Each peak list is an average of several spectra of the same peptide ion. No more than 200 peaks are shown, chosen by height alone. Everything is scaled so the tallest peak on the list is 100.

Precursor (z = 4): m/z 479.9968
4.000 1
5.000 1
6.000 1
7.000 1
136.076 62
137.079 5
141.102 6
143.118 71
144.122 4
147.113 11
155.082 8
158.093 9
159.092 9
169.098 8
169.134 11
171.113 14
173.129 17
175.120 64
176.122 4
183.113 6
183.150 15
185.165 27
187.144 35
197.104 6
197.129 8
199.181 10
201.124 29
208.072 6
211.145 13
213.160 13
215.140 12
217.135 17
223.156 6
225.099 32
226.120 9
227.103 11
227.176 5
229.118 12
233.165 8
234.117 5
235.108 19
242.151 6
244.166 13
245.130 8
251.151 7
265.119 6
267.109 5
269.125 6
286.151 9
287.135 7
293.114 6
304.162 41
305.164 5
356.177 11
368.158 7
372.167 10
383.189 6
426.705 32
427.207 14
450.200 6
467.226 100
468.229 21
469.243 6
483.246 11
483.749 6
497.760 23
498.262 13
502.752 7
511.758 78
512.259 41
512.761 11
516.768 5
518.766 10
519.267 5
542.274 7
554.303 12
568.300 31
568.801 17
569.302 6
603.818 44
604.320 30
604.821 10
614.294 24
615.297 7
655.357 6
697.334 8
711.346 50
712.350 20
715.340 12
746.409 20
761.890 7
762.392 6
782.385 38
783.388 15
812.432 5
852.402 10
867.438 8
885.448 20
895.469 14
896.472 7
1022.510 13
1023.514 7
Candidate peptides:
- GISHFITEHIAPFYER | 0.99
PTMs: none | Monoisotopic mass: 1915.9581 Da | Backbone bonds with an ion: 12 of 15 | Residues whose order the peaks leave open: G1-I2, S3-H4, T7-E8
Marked peaks:
y3	467.226
b9(2+)	511.758
a2	143.118
y1	175.120
imm Y	136.076
y5	711.346
b11(2+)	603.818
y2	304.162
b9(2+) M+1	512.259
y6	782.385
internal IT-CO	187.144
internal SH	225.099
b10(2+)	568.300
b11(2+) M+1	604.320
internal IS	201.124
y4	614.294
y3 M+1	468.229
b8	885.448
y5 M+1	712.350
internal PF-CO	217.135
b10(2+) M+1	568.801
internal IS-CO	173.129
y6 M+1	783.388
y7	895.469
b2	171.113
b9	1022.510
internal IT	215.140
y5(2+)	356.177
b9(2+) M+2	512.761
internal SHF	372.167
b11(2+) M+2	604.821
y1-NH3	158.093
y2-H2O	286.151
internal AP	169.098
internal PF	245.130
internal IT-H2O	197.129
b8-H2O	867.438
y4 M+1	615.297
b5	542.274
b9 M+1	1023.514
b9-H2O(2+)	502.752
internal HI	251.151
y2-NH3	287.135
y7 M+1	896.472
internal TEH	368.158
y12(2+)	761.890
y12(2+) M+1	762.392
internal YE-CO	265.119
internal IS-H2O	183.113
y3-NH3	450.200
b10(2+) M+2	569.302
b6	655.357
internal SH-CO	197.104
internal HI-CO	223.156
internal AP-CO	141.102
internal YE	293.114
y2 M+1	305.164
y3(2+)	234.117
imm Y M+1	137.079
y8(2+)	516.768
internal EH	267.109
a2 M+1	144.122
y1 M+1	176.122

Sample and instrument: Biological source: Escherichia coli. Precursors were fragmented using HCD.